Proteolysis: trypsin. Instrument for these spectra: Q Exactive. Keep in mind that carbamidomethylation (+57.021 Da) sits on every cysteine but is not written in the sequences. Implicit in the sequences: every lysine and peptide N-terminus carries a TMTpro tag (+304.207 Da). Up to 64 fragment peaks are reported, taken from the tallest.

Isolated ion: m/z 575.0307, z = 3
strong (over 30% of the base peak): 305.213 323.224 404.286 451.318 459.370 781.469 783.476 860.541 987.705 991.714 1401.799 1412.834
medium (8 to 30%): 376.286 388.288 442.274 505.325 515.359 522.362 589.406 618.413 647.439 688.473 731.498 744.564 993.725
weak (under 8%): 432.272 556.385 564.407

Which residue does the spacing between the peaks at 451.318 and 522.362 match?
The difference is 71.044, which corresponds to alanine (A), residue mass 71.037.

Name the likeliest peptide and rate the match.
VTLLEANRAK
ID confidence: 99%

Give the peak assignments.
305.213 → intact tag
376.286 → a1
404.286 → b1
432.272 → y5++
451.318 → y1
505.325 → b2
522.362 → y2
618.413 → b3
731.498 → b4
860.541 → b5

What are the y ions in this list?
y1, y2 and y5.

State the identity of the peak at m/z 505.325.
Identity of m/z 505.325: b2 - the first 2 residues (VT), charge 1+.